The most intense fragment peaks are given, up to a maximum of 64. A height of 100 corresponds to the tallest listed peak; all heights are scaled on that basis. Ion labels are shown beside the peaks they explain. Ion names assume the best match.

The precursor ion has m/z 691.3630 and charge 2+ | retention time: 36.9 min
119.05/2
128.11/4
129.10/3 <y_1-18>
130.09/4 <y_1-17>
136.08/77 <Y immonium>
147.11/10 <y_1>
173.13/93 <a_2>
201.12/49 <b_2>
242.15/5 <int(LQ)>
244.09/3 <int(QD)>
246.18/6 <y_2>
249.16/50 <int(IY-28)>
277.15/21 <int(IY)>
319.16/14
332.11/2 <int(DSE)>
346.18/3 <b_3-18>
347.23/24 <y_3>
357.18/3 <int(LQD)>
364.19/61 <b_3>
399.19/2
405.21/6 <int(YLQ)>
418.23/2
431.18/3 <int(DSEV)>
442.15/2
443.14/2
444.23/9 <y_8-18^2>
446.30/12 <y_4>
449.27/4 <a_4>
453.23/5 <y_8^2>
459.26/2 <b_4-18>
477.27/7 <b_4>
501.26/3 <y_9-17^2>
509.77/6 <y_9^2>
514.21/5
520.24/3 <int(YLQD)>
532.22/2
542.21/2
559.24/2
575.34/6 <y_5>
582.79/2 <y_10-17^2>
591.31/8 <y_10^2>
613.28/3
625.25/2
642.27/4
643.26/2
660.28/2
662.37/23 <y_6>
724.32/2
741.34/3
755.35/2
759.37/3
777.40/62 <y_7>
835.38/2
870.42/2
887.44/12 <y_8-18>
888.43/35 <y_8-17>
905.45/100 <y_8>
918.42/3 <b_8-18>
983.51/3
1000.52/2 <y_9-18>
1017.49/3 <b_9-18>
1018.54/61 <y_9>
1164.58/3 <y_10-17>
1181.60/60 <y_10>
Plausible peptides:
1) SIYLQDSEVTVK [0.99]
Modified residues: none
Monoisotopic mass: 1380.7137 Da
Precursor mass error: -1.6 ppm
Share of listed intensity explained: 92%

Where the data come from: Organism of origin: Homo sapiens. Peptides were fragmented with HCD.